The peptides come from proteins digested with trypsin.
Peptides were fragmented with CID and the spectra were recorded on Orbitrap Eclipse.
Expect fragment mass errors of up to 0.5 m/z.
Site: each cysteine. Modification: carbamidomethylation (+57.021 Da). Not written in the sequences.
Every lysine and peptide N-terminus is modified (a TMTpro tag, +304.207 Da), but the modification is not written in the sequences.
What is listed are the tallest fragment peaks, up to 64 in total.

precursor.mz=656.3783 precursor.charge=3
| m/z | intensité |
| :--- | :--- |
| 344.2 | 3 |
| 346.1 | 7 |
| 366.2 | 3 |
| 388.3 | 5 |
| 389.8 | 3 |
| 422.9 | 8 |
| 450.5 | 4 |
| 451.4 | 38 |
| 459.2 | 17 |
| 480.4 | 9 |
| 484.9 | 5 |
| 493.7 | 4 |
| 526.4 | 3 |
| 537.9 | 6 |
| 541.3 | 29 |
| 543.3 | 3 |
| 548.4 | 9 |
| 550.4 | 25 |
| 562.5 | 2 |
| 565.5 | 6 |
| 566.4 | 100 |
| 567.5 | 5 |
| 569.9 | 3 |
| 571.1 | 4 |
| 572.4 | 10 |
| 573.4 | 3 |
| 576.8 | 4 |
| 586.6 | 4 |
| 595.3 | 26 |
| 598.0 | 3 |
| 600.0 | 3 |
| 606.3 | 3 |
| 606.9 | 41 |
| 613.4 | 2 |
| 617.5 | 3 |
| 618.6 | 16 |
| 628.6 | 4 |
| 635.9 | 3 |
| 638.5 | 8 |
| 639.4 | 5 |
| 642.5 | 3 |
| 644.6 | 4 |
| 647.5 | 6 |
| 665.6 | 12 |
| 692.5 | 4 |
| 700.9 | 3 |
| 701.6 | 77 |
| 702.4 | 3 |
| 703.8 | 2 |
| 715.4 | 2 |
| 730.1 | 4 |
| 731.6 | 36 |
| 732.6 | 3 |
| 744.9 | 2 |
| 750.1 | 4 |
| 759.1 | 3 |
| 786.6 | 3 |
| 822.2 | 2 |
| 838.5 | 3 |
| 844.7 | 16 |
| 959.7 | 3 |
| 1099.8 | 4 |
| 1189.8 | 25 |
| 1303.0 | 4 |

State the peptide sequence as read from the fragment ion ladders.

Given a precursor m/z of 656.3783 and a charge of 3+, the neutral mass equals 1966.113 Da.

y series read C-terminus first; origin at water plus a proton (19.018):
y1 451.4: +432.4 = K(+304.21)
y2 566.4: +115.0 = D
y3 665.6: +99.2 = V
Last y -> MH+ (whole peptide): 1301.5 = residues left unassigned

Reading the b ions from the N-terminus, with a proton (1.007) as the start:
b 618.6: +617.6 = residues left unassigned
b 731.6: +113.0 = L/I
b 844.7: +113.1 = L/I
b 959.7: +115.0 = D
b 1189.8: +230.1 = a gap that fits D + D, or E + T, or M + V (order open)
b 1303.0: +113.2 = L/I
From the last b ion to the whole peptide (MH+ - H2O): 646.1 = residues left unassigned

These steps get as far as [gap 617.6]LLD[gap 230.1]LVDK, leaving the gaps open. Leu and Ile weigh the same, so both are written L.

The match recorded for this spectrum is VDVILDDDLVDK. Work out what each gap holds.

617.6 = [TMTpro]-VDV (calculated 617.371)
230.1 = DD (calculated 230.054)
Whole peptide: calculated 1966.112 Da, measured 1966.113.

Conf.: firm, 99%
Peak assignments: b5++ = 422.9 | y1+ = 451.4 | b6++ = 480.4 | b7++ = 537.9 | y2-H2O+ = 548.4 | y7++ = 562.5 | y2+ = 566.4 | y2+ iso1 = 567.5 | b8++ = 595.3 | b3+ = 618.6 | y3-H2O+ = 647.5 | y3+ = 665.6 | b10++ = 701.6 | b4+ = 731.6 | b4+ iso1 = 732.6 | b11++ = 759.1 | b5+ = 844.7 | b6+ = 959.7 | b8+ = 1189.8 | b9+ = 1303.0